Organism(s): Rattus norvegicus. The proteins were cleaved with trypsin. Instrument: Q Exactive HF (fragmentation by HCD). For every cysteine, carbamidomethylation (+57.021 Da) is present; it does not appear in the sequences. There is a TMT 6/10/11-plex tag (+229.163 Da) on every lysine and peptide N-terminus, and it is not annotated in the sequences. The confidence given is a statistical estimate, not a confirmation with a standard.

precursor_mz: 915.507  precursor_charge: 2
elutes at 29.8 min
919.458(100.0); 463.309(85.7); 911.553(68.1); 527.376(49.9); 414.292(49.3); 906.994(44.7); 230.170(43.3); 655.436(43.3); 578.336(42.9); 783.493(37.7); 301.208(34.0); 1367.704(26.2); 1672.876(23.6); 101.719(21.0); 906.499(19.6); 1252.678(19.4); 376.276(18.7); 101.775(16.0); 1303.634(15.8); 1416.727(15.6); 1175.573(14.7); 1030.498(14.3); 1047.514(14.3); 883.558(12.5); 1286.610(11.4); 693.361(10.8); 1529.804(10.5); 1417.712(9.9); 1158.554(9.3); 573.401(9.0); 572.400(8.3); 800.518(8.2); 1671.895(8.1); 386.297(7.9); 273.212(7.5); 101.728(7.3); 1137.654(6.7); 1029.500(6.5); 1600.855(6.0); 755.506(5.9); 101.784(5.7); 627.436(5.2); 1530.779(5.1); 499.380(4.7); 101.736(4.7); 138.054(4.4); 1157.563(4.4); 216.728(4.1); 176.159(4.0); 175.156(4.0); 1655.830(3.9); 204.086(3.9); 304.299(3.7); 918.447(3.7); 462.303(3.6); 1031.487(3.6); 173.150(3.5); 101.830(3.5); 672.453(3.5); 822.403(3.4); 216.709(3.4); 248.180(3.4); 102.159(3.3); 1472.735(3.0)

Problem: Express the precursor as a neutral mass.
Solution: Mass (neutral) 1828.999 Da, computed as (m/z − 1.00728) × 2.

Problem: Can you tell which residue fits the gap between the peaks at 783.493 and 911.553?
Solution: Taking the difference yields 128.060, in agreement with glutamine (Q), residue mass 128.059.

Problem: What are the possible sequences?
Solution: ALLQQQPEDDSK 0.99

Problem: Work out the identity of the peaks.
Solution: {"y1": 376.276, "y2": 463.309, "y3": 578.336, "y4": 693.361, "y5": 822.403, "y6": 919.458, "y7": 1047.514, "y8": 1175.573, "y9": 1303.634, "y10": 1416.727, "y11": 1529.804, "b1": 301.208, "b2": 414.292, "b3": 527.376, "b4": 655.436, "b5": 783.493, "b6": 911.553, "b8": 1137.654, "b9": 1252.678, "b10": 1367.704, "y7-H2O": 1029.500, "y7-NH3": 1030.498, "y8-H2O": 1157.563, "y8-NH3": 1158.554, "y9-NH3": 1286.610, "a1": 273.212, "a2": 386.297, "a3": 499.380, "a4": 627.436, "a6": 883.558, "parent-H2O++": 906.499, "parent-NH3++": 906.994, "intact tag": 230.170}

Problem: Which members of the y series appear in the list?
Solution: y1, y2, y3, y4, y5, y6, y7, y8, y9, y10 and y11.

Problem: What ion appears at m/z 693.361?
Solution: The peak at m/z 693.361 is y4: the last 4 residues (DDSK), charge 1+.

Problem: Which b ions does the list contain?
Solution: b1, b2, b3, b4, b5, b6, b8, b9 and b10.